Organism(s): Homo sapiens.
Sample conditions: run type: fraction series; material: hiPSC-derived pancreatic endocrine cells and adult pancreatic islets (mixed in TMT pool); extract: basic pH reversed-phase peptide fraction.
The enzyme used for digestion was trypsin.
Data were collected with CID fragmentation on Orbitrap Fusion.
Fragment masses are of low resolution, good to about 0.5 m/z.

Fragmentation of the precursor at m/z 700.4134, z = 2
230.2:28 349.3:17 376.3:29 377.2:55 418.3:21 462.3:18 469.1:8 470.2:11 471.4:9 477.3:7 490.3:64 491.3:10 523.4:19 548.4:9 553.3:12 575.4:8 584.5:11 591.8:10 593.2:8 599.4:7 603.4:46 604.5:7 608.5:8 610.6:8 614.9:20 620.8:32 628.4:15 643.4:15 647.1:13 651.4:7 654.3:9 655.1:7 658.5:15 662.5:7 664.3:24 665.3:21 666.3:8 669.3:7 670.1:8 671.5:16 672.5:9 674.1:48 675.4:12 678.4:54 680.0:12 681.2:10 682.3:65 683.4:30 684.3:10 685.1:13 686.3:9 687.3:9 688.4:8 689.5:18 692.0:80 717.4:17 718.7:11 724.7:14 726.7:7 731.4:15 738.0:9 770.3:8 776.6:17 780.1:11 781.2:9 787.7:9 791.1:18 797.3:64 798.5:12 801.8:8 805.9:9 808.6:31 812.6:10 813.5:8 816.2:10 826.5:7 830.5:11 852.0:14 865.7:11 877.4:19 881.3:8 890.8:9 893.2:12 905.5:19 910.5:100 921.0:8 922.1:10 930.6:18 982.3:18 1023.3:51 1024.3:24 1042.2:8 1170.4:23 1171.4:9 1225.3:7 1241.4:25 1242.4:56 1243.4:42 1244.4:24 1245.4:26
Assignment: (tmt)-FIINC(cam)FK(tmt), probability 0.99
Precursor error: +1.7 ppm | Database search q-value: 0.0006 | Measured neutral mass: 1398.812 Da
Peaks accounted for:
- 376.3: y1
- 523.4: y2
- 683.4: y3
- 797.3: y4
- 910.5: y5
- 377.2: b1
- 490.3: b2
- 603.4: b3
- 717.4: b4
- 349.3: a1
- 462.3: a2
- 575.4: a3
- 491.3: b2 13C
- 604.5: b3 13C
- 684.3: y3 13C
- 798.5: y4 13C